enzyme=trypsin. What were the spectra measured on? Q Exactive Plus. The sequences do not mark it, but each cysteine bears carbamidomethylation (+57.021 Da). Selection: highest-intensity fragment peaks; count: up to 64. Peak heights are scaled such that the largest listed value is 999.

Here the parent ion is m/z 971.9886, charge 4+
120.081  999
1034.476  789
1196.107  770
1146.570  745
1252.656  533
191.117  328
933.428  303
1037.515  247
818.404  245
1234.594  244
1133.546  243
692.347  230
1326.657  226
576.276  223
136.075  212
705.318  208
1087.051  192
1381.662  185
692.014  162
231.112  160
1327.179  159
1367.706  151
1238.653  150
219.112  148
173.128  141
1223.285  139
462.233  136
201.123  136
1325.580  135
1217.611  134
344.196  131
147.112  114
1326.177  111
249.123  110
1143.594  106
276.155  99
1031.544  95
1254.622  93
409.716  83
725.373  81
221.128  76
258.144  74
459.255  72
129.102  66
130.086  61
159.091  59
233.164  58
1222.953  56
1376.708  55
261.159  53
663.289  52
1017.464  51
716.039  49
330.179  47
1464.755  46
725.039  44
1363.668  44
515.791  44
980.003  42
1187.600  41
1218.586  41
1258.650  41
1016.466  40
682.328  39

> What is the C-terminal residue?
That is lysine (K).

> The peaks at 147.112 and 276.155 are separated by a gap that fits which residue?
Between the peaks lies a gap of 129.043, matching glutamate (E), for which the residue mass is 129.043.

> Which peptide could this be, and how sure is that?
#1 AFPPRPQNQVLTDINRVDDDVIFTVTDLENWEK 99%

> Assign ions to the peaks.
120.081 imm. F, 129.102 y1-H2O, 130.086 y1-NH3, 147.112 y1, 159.091 imm. W, 173.128 int TV-CO, 191.117 a2, 201.123 int TV, 219.112 b2, 221.128 int FT-CO, 231.112 int FT-H2O, 233.164 int IF-CO, 249.123 int FT, 258.144 y2-H2O, 261.159 int IF, 276.155 y2, 462.233 y3, 576.276 y4, 682.328 y11-H2O^2, 705.318 y5, 818.404 y6, 933.428 y7, 1016.466 y8-H2O, 1017.464 y8-H2O+i, 1031.544 b18^2, 1034.476 y8, 1133.546 y9, 1146.570 b20^2, 1187.600 b21-NH3^2, 1196.107 b21^2, 1222.953 y31^3, 1223.285 y31^3+i, 1234.594 y10, 1252.656 b22^2, 1326.177 b23^2, 1367.706 b24-H2O^2, 1376.708 b24^2, 1381.662 y11, 1464.755 b13

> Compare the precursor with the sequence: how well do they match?
Calc. m/z 971.9918, error -3.3 ppm.

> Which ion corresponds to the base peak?
m/z 120.081 is due to imm. F, that is, the immonium ion of phenylalanine.

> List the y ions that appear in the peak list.
y1, y2, y3, y4, y5, y6, y7, y8, y9, y10, y11 and y31.

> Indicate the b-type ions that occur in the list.
b2, b13, b18, b20, b21, b22, b23 and b24.